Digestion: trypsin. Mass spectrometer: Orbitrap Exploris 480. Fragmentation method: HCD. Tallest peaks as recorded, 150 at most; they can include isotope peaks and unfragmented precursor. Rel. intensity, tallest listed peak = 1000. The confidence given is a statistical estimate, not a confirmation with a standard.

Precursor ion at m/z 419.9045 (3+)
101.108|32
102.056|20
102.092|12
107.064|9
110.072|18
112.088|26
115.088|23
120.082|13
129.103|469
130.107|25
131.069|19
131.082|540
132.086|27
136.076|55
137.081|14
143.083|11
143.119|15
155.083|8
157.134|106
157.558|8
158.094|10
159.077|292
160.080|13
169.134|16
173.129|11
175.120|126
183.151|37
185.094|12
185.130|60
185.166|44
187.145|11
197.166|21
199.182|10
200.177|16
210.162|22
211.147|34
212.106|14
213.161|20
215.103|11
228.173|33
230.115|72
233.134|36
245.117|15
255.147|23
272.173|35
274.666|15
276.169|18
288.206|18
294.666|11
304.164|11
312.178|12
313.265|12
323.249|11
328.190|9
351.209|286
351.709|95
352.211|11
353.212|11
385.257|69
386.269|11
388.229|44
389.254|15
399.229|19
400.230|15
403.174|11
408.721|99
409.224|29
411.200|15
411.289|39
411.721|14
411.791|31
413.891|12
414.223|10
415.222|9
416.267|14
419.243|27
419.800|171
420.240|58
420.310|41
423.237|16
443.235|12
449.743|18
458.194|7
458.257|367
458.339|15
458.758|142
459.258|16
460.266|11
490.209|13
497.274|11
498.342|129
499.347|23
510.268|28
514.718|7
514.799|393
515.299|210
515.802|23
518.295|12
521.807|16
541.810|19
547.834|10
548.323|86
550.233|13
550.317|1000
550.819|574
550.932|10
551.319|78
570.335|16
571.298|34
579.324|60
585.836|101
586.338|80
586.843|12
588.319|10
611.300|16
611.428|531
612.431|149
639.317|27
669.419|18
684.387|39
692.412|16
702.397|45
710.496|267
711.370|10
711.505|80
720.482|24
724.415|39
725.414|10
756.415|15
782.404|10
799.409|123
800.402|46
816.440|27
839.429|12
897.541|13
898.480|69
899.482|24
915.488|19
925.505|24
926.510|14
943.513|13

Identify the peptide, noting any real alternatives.
SAALVDIQRER, probability 99%

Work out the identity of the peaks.
y9++ = 550.317, y9++ M+1 = 550.819, a2 = 131.082, y8++ = 514.799, y7++ = 458.257, b2 = 159.077, y5++ = 351.209, y8++ M+1 = 515.299, y7++ M+1 = 458.758, y1 = 175.120, y6-NH3 = 799.409, int(AL-CO) = 157.134, y10++ = 585.836, y6++ = 408.721, y5++ M+1 = 351.709, y10++ M+1 = 586.338, y9++ M+2 = 551.319, b3 = 230.115, y7-NH3 = 898.480, int(AL) = 185.130, int(LV-CO) = 185.166, y5-NH3 = 684.387, y4-NH3 = 571.298, y6++ M+1 = 409.224, a2 M+1 = 132.086, y6 = 816.440, R-NH3 immonium = 112.088, y7-NH3 M+1 = 899.482, y8++ M+2 = 515.802, int(AA-CO) = 115.088, E immonium = 102.056, int(LV) = 213.161, int(ALVD) = 399.229, y7-NH3++ = 449.743, y7++ M+2 = 459.258, b3-H2O = 212.106, b2 M+1 = 160.080, y3-NH3 = 443.235, y10++ M+2 = 586.843, int(AA) = 143.083, y5++ M+2 = 352.211, y2 = 304.164, y4++ = 294.666, int(VD) = 215.103, y1-NH3 = 158.094, y4 = 588.319, int(LVD) = 328.190
Apparently also in the isolation window: KVLILPR/2 at m/z 419.80, with b2 = 228.173, y2 = 272.173, y3 = 385.257, y4 = 498.342, y5 = 611.428, y6 = 710.496